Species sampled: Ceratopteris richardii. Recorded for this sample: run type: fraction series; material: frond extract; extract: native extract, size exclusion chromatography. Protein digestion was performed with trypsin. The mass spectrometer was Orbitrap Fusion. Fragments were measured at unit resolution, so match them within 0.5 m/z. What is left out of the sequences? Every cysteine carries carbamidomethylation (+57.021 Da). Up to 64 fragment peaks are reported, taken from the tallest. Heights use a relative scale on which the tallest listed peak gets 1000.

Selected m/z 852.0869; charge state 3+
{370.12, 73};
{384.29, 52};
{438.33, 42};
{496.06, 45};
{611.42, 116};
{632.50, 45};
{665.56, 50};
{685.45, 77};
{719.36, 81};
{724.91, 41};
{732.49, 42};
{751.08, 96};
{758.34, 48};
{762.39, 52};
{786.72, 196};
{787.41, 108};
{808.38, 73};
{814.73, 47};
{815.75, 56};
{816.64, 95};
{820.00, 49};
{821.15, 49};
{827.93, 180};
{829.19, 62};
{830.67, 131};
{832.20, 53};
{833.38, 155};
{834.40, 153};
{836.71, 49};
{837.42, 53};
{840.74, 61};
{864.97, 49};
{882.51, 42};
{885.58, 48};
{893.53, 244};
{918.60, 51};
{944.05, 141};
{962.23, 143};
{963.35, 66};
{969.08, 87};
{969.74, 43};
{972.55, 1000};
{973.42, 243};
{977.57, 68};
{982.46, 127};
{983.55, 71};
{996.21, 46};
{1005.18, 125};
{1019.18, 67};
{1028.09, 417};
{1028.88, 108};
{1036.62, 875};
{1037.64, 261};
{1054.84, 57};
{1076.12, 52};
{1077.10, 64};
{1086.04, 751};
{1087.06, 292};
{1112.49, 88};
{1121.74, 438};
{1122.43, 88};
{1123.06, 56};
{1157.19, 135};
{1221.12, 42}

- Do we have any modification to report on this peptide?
  Yes, namely oxidation on M14.

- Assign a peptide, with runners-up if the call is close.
  IGAAAVQGTGRPTM(+15.99)EDTYSIDVASK
P(correct): 0.99

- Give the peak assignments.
  384.29 b5; 611.42 b7; 632.50 y6; 719.36 y7; 786.72 b16^2 or y14^2; 827.93 b17-18^2; 864.97 y15^2; 882.51 y8; 893.53 y16^2; 918.60 b18^2; 944.05 y17^2; 962.23 b19^2; 972.55 y18^2; 982.46 b11; 1036.62 y19^2; 1076.12 b21^2; 1086.04 y20^2; 1112.49 y21-18^2; 1121.74 y21^2; 1157.19 y22^2; 1221.12 y24^2

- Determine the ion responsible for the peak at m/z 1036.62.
  The ion y19^2 gives the peak at m/z 1036.62; it corresponds to the last 19 residues (QGTGRPTMEDTYSIDVASK), charge 2+.